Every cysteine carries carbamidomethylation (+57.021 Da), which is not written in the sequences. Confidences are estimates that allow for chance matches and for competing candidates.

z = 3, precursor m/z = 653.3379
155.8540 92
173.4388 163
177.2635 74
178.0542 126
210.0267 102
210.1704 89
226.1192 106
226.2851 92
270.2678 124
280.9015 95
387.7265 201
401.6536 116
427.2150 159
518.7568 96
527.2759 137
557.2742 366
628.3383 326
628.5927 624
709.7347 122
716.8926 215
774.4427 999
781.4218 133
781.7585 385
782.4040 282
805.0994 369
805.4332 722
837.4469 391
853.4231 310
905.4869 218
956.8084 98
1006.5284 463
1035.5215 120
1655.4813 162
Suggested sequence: KQNADPQAVTMPATETKK (90%)
Modifications: none
Calculated monoisotopic mass: 1956.9939 Da
Bond coverage: 5 of 17
Source protein: Melanoma-associated antigen D2 (MAGED2, Q9UNF1)
Protein positions: 108-125
Order taken from the database: K1-D5, P6-A8, P12-K18
Fragment ions:
155.8540 92 ?
173.4388 163 ?
177.2635 74 ?
178.0542 126 ?
210.0267 102 ?
210.1704 89 ?
226.1192 106 ?
226.2851 92 ?
270.2678 124 ?
280.9015 95 ?
387.7265 201 y7^2
401.6536 116 ?
427.2150 159 b8^2
518.7568 96 b10-NH3^2
527.2759 137 b10^2
557.2742 366 b5
628.3383 326 int. PATETK
628.5927 624 ?
709.7347 122 ?
716.8926 215 ?
774.4427 999 y7
781.4218 133 ?
781.7585 385 ?
782.4040 282 ?
805.0994 369 ?
805.4332 722 ?
837.4469 391 ?
853.4231 310 b8
905.4869 218 y8
956.8084 98 ?
1006.5284 463 y9
1035.5215 120 b10-H2O
1655.4813 162 ?

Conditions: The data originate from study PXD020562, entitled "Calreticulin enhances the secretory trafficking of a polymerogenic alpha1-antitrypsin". Sample organism: Homo sapiens. Sample details: strain: Huh7.5; material: hepatoma cells; treatment: transfected with eYFP-ATZ; extract: GFP-Trap pull-down of eYFP-ATZ. Enzyme: trypsin. Precursors were fragmented using HCD.